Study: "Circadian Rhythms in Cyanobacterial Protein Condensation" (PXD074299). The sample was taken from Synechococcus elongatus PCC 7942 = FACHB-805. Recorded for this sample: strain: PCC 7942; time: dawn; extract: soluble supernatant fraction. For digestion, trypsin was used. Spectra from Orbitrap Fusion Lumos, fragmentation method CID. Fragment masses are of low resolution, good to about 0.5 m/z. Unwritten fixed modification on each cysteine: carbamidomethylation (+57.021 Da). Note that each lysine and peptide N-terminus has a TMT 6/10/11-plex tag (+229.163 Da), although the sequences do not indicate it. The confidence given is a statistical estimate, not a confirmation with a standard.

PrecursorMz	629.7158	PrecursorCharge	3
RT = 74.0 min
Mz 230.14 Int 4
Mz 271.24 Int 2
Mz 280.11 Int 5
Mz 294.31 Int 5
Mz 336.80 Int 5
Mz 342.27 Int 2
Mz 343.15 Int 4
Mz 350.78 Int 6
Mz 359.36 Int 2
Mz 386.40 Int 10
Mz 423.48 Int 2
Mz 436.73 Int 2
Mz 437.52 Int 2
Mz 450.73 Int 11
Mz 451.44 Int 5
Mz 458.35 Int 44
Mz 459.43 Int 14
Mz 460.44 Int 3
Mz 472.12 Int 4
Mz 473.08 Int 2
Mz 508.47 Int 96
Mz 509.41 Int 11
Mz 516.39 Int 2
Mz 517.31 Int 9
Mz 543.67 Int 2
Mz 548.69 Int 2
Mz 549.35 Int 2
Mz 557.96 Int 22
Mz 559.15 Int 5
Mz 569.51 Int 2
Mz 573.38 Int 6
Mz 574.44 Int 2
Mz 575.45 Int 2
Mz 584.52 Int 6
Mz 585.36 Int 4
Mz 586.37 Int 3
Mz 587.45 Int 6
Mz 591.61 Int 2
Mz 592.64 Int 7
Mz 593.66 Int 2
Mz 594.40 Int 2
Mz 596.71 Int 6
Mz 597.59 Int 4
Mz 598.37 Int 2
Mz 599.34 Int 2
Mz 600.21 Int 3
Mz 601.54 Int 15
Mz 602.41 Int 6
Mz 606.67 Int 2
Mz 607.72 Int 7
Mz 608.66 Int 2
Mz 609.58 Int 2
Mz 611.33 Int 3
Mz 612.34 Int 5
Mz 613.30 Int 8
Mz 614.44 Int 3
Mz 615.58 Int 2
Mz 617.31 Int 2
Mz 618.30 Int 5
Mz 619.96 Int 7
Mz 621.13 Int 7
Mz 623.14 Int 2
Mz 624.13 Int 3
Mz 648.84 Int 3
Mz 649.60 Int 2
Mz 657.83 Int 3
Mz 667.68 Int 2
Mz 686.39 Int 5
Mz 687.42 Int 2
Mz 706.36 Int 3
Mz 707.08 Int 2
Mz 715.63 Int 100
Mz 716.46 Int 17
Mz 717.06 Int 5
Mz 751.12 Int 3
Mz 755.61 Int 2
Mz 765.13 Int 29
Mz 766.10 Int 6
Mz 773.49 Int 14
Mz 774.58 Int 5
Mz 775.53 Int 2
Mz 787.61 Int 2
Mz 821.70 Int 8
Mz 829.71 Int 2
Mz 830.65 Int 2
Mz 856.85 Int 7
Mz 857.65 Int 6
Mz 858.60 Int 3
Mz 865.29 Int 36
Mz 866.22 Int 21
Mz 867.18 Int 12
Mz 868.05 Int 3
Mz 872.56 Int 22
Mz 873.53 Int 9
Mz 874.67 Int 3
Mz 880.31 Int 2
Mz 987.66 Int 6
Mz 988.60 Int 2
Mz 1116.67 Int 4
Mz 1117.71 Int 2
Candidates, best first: {"KLAEDVSLDVIAR": "firm"}
Mods: only the fixed ones; Formula: C78[13C]8H149N19[15N]2O25; Calculated mass: 1886.1243 Da; Explained intensity: 54%; Backbone bonds with an ion: 10 of 12; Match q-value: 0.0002; Protein match: ATP-dependent zinc metalloprotease FtsH (ftsH, Q31PP7); Location: 361-373; Protein's organism: Synechococcus elongatus; Measured neutral mass: 1886.126 Da; Order not fixed by the main ion series: I11-R13
Labelled peaks:
b9++: 715.63
b5++: 508.47
y4: 458.35
b10++: 765.13
y8: 872.56
b6++: 557.96
b7++: 601.54
y7: 773.49
y4 13C: 459.43
b4++: 450.73
b3++: 386.40
y8 13C: 873.53
b1: 587.45
y5: 573.38
y7 13C: 774.58
y6: 686.39
y10: 1116.67
y6 13C: 687.42
y11++: 594.40
y5 13C: 574.44
y10 13C: 1117.71